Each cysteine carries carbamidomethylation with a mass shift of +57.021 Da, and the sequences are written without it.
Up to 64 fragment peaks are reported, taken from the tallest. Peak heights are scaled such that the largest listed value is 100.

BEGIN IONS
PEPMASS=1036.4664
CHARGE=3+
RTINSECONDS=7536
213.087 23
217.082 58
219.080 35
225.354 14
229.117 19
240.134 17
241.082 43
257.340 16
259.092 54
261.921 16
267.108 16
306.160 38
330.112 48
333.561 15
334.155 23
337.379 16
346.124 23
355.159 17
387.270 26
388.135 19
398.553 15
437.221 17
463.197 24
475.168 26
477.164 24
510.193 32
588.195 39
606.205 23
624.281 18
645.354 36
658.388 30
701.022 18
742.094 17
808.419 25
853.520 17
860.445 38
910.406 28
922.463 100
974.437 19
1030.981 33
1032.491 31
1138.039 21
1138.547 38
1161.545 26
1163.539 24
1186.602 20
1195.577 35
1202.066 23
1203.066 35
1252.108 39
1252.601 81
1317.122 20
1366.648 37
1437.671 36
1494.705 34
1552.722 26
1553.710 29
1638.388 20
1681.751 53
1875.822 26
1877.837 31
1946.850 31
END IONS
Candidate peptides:
- MSEEEVETLLAGHEDANGCINYEELVR (0.99)
Backbone bonds with an ion: 16 of 26 | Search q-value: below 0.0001 | Protein match: EF-hand domain-containing protein (zgc:153867, A0A8P4KNU3) | Location: 178-204 | Stretches of unproven order: M1-S2, E7-L10, G12-H13, C19-I20, L25-R27
Assigned peaks:
y3 387.27
y5 645.35
y6 808.42
y7 922.46
y9 1195.58
y10 1252.60
y11 1366.65
y12 1437.67
y13 1552.72
y14 1681.75
y16 1875.82
y17 1946.85
y21++ 1202.07
b2 219.08
b4 477.16
b5 606.21
b10 1161.55
b3-H2O 330.11
b5-H2O 588.20
int SEE 346.12
int EEE 388.14
int SEEE 475.17

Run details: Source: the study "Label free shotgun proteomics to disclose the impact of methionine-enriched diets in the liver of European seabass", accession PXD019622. Origin (species): Dicentrarchus labrax. The sample: material: liver; time: 85 days of feeding. Proteolysis was carried out with trypsin. Acquisition was done on Q Exactive.